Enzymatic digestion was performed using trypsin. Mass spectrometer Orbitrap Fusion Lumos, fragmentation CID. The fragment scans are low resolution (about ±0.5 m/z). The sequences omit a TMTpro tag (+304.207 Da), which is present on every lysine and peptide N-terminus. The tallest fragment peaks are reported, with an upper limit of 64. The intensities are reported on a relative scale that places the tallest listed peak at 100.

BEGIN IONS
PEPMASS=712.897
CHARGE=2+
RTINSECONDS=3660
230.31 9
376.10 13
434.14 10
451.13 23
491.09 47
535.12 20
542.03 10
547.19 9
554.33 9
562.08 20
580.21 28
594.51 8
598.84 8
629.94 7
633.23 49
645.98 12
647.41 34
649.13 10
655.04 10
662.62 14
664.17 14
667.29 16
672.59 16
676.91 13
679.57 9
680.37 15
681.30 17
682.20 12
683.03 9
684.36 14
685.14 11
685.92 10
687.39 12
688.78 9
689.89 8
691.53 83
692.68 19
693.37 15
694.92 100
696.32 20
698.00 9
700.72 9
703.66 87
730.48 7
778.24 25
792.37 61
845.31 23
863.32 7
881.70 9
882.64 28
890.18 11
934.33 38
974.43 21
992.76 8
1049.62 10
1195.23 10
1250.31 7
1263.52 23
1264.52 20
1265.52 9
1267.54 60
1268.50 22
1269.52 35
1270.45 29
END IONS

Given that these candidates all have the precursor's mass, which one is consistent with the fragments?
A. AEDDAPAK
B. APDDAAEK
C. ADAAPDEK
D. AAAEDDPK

ADAAPDEK, labeled C. b and y ions matched: 4 for A, 7 for B, 14 for C and 6 for D.

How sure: confident
Fragment annotation:
m/z 703.66: p-H2O++
m/z 792.37: y_4+
m/z 633.23: b_4+
m/z 491.09: b_2+
m/z 934.33: y_6+
m/z 580.21: y_2+
m/z 845.31: b_6+
m/z 451.13: y_1+
m/z 974.43: b_7+
m/z 562.08: b_3+
m/z 376.10: b_1+
m/z 434.14: y_1-NH3+
m/z 863.32: y_5+